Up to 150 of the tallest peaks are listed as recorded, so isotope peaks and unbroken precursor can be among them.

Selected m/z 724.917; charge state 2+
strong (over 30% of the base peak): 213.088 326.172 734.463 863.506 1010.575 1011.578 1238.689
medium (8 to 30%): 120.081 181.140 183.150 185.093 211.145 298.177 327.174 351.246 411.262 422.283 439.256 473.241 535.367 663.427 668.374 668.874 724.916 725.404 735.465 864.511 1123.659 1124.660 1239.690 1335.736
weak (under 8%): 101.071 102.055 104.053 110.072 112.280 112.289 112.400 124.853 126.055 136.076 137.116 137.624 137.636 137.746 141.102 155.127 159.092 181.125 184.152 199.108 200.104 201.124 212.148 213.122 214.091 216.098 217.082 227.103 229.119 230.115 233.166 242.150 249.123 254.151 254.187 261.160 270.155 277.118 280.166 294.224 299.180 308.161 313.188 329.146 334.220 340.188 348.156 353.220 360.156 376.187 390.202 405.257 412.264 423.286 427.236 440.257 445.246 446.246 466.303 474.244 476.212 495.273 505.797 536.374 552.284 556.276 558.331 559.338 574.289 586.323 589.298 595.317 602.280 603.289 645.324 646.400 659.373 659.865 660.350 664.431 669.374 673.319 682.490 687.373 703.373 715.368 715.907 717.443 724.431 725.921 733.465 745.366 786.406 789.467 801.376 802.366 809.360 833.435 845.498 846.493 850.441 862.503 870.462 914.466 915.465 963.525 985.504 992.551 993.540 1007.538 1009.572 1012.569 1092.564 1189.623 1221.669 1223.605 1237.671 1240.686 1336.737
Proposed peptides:
1. LPDIFEAQIAGLR(+6) (almost certain)
Bond coverage: 12 of 12
Species: Homo sapiens
Measured neutral mass: 1447.819 Da
Fragment ions:
imm. Q 101.07
imm. E 102.06
imm. F 120.08
y1 181.14
a2 183.15
a2 iso1 184.15
int PD-CO 185.09
int AQ 200.10
int DI-CO 201.12
b2 211.15
b2 iso1 212.15
int PD 213.09
int PD iso1 214.09
int DI 229.12
int IF-CO 233.17
int QI 242.15
int FE-CO 249.12
int IF 261.16
int FE 277.12
y2 294.22
a3 298.18
a3 iso1 299.18
b3-H2O 308.16
int AQI 313.19
b3 326.17
b3 iso1 327.17
int EAQ 329.15
y3-NH3 334.22
int FEA 348.16
y3 351.25
int DIF 376.19
int IFE 390.20
y4-NH3 405.26
a4 411.26
a4 iso1 412.26
y4 422.28
y4 iso1 423.29
b4 439.26
b4 iso1 440.26
int PDIF 473.24
int PDIF iso1 474.24
int FEAQ 476.21
y5 535.37
y5 iso1 536.37
a5 558.33
a5 iso1 559.34
b5 586.32
int PDIFE 602.28
int PDIFE iso1 603.29
y6-NH3 646.40
y12-H2O 2+ 659.37
y12-NH3 2+ 659.87
y6 663.43
y6 iso1 664.43
y12 2+ 668.37
y12 2+ iso1 668.87
y12 2+ iso2 669.37
int PDIFEA 673.32
a6 687.37
b6 715.37
parent-H2O 2+ 715.91
y7-NH3 717.44
parent 2+ 724.92
y7 734.46
y7 iso1 735.47
b7 786.41
y8-H2O 845.50
y8 863.51
y8 iso1 864.51
b8 914.47
b8 iso1 915.47
y9-NH3 993.54
y9 1010.58
y9 iso1 1011.58
y10 1123.66
y10 iso1 1124.66
y11-NH3 1221.67
y11 1238.69
y11 iso1 1239.69
y11 iso2 1240.69
y12 1335.74
y12 iso1 1336.74

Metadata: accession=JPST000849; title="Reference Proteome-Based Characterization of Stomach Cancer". Organism: Homo sapiens. Recorded for this sample: strain: SNU-16; material: cells; health: stomach cancer; fraction: fraction 6. Digest: trypsin. The spectra come from Q Exactive, and fragmentation was by HCD.